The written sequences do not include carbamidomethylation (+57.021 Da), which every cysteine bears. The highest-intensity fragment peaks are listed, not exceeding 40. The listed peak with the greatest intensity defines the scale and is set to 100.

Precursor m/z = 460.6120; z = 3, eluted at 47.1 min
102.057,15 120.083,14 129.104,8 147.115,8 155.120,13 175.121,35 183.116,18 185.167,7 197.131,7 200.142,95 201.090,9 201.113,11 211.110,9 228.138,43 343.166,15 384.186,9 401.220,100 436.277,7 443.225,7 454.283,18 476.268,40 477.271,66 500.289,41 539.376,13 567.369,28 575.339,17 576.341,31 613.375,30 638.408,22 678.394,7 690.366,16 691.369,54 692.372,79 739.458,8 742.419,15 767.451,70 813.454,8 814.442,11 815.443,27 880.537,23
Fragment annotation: y1 +R 175.12, y3 +PE 401.22, y3++ 201.11, y4 +V 500.29, y5 +I 613.38, y6 +E 742.42, y7 +A 813.45, b4 454.28, b5 +I 567.37, b6 +A 638.41, b7 +E 767.45, b8 +I 880.54, b4-H2O 436.28, a5 539.38, a7 739.46, imm. E 102.06
Matches: {"RPISIAEIVPER": "99%"}
Mods: none; Molecular formula: C61H106N18O18; Calculated mass: 1378.7932 Da; Error: +15.1 ppm; Cleavages seen: 7 of 11; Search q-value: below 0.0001; From protein: Dihydroorotate dehydrogenase B (NAD(+)), electron transfer subunit (pyrK, A0A7Z8G3T3); Species: Carnobacterium divergens
Apparently also in the isolation window: NLDVPGFR (2+), giving b2 228.14, b3 343.17, y4 476.27, y5 575.34, y6 690.37

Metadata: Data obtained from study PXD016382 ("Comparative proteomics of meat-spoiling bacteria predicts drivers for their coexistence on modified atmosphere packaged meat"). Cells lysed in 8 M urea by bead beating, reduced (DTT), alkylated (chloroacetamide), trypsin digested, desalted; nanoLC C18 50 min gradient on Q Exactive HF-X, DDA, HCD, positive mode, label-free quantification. Sample conditions: material: bacterial cells; medium: meat simulation medium; time: exponential growth phase. Digestion was done with trypsin. For these measurements the instrument was Q Exactive HF-X and fragmentation was done by HCD.